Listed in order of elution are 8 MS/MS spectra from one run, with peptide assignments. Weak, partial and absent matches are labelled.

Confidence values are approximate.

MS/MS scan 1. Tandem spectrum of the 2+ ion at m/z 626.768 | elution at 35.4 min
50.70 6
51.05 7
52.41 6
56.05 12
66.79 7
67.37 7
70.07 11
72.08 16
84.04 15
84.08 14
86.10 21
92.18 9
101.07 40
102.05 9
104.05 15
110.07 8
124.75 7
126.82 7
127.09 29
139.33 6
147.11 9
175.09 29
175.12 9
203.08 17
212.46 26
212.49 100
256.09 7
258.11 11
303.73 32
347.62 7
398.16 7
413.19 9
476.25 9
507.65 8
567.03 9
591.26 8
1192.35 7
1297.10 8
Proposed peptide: AMQEAMDETAR
Probability correct: 0.80
Alternative assignments: something else (0.20)
Neutral mass: 1251.521 Da
Peak labels: 84.04 immonium E-H2O | 101.07 immonium Q | 102.05 immonium E | 104.05 immonium M | 175.09 a2 | 175.12 y1 | 203.08 b2 | 476.25 y4 | 591.26 y5

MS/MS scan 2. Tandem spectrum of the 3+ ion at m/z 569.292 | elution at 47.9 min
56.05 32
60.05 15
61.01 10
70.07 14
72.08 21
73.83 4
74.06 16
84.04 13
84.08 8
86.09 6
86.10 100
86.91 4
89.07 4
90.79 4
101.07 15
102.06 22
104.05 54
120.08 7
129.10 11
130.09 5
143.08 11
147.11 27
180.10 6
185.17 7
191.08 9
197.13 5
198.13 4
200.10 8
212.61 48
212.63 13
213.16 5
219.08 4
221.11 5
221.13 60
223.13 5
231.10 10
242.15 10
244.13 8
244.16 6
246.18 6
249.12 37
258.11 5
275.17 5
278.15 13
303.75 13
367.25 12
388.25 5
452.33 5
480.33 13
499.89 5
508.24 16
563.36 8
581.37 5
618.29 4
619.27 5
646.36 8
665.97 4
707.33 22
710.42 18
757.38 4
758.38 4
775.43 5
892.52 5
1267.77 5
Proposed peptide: RPIITEASMAQTEMK
Probability correct: 0.99
Formula: C71H124N20O24S2 | Protein match: Large ribosomal subunit protein uL23 (rplW, A0A3F3HBM4) | Location: 9-23 | Protein's organism: Fructobacillus tropaeoli | Neutral mass: 1704.854 Da
Peak labels: 60.05 immonium S | 70.07 immonium P | 74.06 y1++ | 84.04 immonium E-H2O | 84.08 immonium K-NH3 | 86.10 immonium L/I | 101.07 immonium Q | 102.06 immonium E | 104.05 immonium M | 129.10 y1-H2O | 130.09 y1-NH3 | 147.11 y1 | 278.15 y2 | 367.25 b3 | 452.33 a4 | 480.33 b4 | 508.24 y4 | 563.36 b5-H2O | 581.37 b5 | 618.29 y5-H2O | 619.27 y5-NH3 | 707.33 y6 | 710.42 b6

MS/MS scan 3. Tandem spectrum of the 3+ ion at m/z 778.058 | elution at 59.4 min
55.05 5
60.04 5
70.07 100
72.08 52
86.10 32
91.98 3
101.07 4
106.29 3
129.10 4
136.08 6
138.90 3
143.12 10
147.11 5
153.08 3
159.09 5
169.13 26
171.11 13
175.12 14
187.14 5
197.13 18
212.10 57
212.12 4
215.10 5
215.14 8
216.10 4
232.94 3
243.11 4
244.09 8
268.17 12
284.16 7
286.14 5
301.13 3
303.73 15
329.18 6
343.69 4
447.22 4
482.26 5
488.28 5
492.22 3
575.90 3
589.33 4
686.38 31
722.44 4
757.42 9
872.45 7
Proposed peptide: unidentified
Neutral mass: 2331.152 Da

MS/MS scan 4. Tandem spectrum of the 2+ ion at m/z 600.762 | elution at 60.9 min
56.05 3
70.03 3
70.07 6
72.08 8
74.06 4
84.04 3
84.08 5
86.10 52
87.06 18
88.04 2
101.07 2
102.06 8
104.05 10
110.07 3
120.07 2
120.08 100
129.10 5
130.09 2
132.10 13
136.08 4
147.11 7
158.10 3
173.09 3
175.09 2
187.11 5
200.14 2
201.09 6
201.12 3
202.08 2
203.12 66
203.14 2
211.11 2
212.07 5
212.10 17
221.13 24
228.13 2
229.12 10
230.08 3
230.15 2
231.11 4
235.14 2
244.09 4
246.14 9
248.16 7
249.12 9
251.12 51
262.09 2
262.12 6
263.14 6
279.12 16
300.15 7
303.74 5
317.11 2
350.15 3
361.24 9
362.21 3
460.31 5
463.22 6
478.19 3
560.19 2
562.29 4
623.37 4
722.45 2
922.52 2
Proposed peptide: TFNDSNEFNL
Probability correct: 0.70
Alternative assignments: something else (0.30)
Neutral mass: 1199.509 Da
Peak labels: 74.06 a1 | 84.04 immonium E-H2O | 86.10 immonium L/I | 87.06 immonium N | 88.04 immonium D | 102.06 immonium E | 120.08 immonium F | 132.10 y1 | 221.13 a2 | 228.13 y2-H2O | 229.12 y2-NH3 | 231.11 b2-H2O | 246.14 y2 | 249.12 b2 | 317.11 internal NDS | 478.19 b4
Probable co-eluting peptide: FMAEVYVLTK, 2+, precursor 600.82. Ions: 147.11 y1 | 248.16 y2 | 279.12 b2 | 350.15 b3 | 361.24 y3 | 460.31 y4 | 623.37 y5 | 722.45 y6 | 922.52 y8

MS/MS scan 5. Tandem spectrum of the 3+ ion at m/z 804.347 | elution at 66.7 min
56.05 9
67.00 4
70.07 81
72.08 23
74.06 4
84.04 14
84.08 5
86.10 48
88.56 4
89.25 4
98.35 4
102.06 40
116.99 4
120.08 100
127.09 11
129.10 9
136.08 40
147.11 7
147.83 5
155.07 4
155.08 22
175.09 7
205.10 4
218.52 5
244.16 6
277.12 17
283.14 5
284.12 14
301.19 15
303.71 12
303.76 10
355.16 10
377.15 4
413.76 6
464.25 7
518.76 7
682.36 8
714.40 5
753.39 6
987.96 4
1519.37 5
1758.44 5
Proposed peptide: AMDDM(ox)GLDYFEAPGEAAFYGPK
Probability correct: 0.50
Alternative assignments: AM(ox)DDMGLDYFEAPGEAAFYGPK (0.35)
Same sequence; the site is what is uncertain.
Protein match: Threonine--tRNA ligase (thrS, A0A3F3GWV5) | Location: 454-475 | Protein's organism: Fructobacillus tropaeoli | Neutral mass: 2410.019 Da
Peak labels (first sequence): 70.07 immonium P | 74.06 y1++ | 84.04 immonium E-H2O | 84.08 immonium K-NH3 | 86.10 immonium L/I | 102.06 immonium E | 120.08 immonium F | 127.09 internal PG-CO | 129.10 y1-H2O | 136.08 immonium Y | 147.11 y1 | 155.08 internal PG | 175.09 a2 | 244.16 y2 | 277.12 internal FE | 284.12 internal PGE | 301.19 y3 | 355.16 internal EAPG | 464.25 y4 | 518.76 y10++ | 682.36 y6 | 753.39 y7

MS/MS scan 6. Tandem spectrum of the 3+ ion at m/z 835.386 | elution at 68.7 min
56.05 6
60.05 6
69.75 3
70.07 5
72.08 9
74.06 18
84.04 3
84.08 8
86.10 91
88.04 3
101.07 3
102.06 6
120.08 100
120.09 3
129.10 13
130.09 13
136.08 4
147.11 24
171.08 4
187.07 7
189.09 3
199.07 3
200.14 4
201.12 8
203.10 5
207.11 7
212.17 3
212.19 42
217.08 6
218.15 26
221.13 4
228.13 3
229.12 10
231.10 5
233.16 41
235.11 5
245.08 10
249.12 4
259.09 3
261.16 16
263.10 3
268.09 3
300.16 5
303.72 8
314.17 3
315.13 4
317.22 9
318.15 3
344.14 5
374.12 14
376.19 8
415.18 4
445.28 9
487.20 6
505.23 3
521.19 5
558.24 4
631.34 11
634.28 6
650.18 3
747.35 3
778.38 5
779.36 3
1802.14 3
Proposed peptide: LFDEELADLDTSFTEM(ox)GEQVAK
Probability correct: 0.99
Formula: C108H166N24O42S | Protein match: Phosphate-specific transport system accessory protein PhoU (FTRO_0013590, A0A3F3H1B1) | Location: 4-25 | Protein's organism: Fructobacillus tropaeoli | Neutral mass: 2503.136 Da
Peak labels: 60.05 immonium S | 72.08 immonium V | 74.06 y1++ | 84.04 immonium E-H2O | 84.08 immonium K-NH3 | 86.10 immonium L/I | 88.04 immonium D | 101.07 immonium Q | 102.06 immonium E | 120.08 immonium F | 129.10 y1-H2O | 130.09 y1-NH3 | 147.11 y1 | 171.08 internal TS-H2O | 187.07 internal AD | 189.09 internal TS | 199.07 internal DT-H2O | 200.14 y2-H2O | 201.12 y2-NH3 | 203.10 internal TE-CO | 207.11 internal SF-CO | 217.08 internal DT | 218.15 y2 | 221.13 internal FT-CO | 228.13 internal QV | 229.12 internal DL | 231.10 internal TE | 233.16 a2 | 235.11 internal SF | 245.08 internal DE | 249.12 internal FT | 259.09 internal EE | 261.16 b2 | 263.10 internal FD | 300.16 internal LAD | 314.17 internal ELA | 315.13 internal GEQ | 317.22 y3 | 344.14 internal DLD | 374.12 internal DEE | 376.19 b3 | 445.28 y4 | 487.20 internal DEEL | 505.23 b4 | 521.19 internal FDEE | 631.34 y6 | 634.28 b5 | 747.35 b6 | 778.38 y7

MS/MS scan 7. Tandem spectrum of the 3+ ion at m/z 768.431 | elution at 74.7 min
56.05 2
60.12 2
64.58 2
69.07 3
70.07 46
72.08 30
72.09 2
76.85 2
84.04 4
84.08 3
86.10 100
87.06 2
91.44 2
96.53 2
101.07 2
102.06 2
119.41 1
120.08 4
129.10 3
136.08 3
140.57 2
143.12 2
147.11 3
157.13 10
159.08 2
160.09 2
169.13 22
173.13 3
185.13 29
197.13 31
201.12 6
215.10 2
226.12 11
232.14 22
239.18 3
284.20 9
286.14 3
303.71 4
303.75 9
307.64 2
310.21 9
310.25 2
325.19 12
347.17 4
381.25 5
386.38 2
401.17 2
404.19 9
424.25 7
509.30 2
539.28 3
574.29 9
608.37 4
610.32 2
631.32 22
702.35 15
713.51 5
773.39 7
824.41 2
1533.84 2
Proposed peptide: not identified
Neutral mass: 2302.271 Da

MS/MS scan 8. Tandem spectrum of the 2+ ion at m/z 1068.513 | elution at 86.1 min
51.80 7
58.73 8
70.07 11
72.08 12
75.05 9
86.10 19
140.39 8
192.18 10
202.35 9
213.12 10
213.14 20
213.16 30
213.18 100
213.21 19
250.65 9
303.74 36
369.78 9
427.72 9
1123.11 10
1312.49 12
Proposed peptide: no reliable match
Neutral mass: 2135.011 Da

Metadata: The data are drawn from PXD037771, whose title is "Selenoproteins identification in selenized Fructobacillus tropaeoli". Organism(s): Fructobacillus tropaeoli. The study examines how the lactic acid bacterium Fructobacillus tropaeoli CRL 2034 makes selenoproteins. Cells were grown with 0 or 5 ppm selenium, and their cell-free extracts were separated by size-exclusion chromatography with selenium detection by ICP-MS. The main selenium peak was then digested and analysed by shotgun proteomics. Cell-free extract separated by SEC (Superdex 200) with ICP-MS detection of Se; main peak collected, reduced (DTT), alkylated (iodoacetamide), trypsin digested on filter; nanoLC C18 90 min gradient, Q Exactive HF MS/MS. Conditions of this sample: strain: CRL 2034; material: cell-free extract; medium: MRSf; time: 24 h growth; extract: size-exclusion chromatography selenium peak fraction, trypsin digest. Proteins were cut into peptides with trypsin. The instrument in this experiment was Q Exactive HF; ions were fragmented by HCD.